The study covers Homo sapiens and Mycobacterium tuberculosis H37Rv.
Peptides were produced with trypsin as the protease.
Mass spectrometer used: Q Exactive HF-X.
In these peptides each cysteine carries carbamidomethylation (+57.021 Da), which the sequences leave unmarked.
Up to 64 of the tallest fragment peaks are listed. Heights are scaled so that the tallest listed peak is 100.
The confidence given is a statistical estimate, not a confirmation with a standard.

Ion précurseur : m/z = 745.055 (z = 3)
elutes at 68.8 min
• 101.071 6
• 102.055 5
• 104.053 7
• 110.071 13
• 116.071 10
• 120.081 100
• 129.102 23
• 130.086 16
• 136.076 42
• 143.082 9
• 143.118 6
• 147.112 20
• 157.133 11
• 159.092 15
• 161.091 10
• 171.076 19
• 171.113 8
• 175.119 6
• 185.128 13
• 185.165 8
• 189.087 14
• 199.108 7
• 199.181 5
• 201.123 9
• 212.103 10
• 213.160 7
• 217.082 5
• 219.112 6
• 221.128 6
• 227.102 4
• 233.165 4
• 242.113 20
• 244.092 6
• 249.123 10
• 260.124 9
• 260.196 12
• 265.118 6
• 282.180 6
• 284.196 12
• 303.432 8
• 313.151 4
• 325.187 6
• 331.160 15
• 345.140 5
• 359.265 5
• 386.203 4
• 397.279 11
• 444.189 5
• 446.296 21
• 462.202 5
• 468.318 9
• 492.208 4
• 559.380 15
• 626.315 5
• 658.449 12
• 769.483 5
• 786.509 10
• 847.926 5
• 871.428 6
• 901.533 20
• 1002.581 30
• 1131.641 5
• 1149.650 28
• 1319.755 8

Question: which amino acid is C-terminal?
K (lysine).

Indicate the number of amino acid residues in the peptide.
It has 21 residues.

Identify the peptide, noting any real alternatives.
STAAMSTYTGIFTDQVLSVLK (secure, 99%)

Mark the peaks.
101.071 imm. Q | 104.053 imm. M | 120.081 imm. F | 129.102 y1-H2O | 130.086 y1-NH3 | 136.076 imm. Y | 143.082 int(AA) | 143.118 int(GI-CO) | 147.112 y1 | 161.091 a2 | 171.076 b2-H2O | 171.113 int(GI) | 185.165 int(VL-CO) | 189.087 b2 | 201.123 int(LS) | 213.160 int(VL) | 217.082 int(TD) | 221.128 int(FT-CO) | 242.113 b3-H2O | 244.092 int(DQ) | 249.123 int(FT) | 260.124 b3 | 260.196 y2 | 265.118 int(TY) | 313.151 b4-H2O | 331.160 b4 | 345.140 int(TDQ) | 359.265 y3 | 444.189 b5-H2O | 446.296 y4 | 462.202 b5 | 492.208 int(FTDQ) | 559.380 y5 | 658.449 y6 | 769.483 y7-NH3 | 786.509 y7 | 901.533 y8 | 1002.581 y9 | 1131.641 y10-H2O | 1149.650 y10 | 1319.755 y12

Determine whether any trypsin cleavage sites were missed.
Missed sites: 0.

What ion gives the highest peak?
It is imm. F at m/z 120.081: the immonium ion of phenylalanine.

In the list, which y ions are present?
y1, y2, y3, y4, y5, y6, y7, y8, y9, y10 and y12.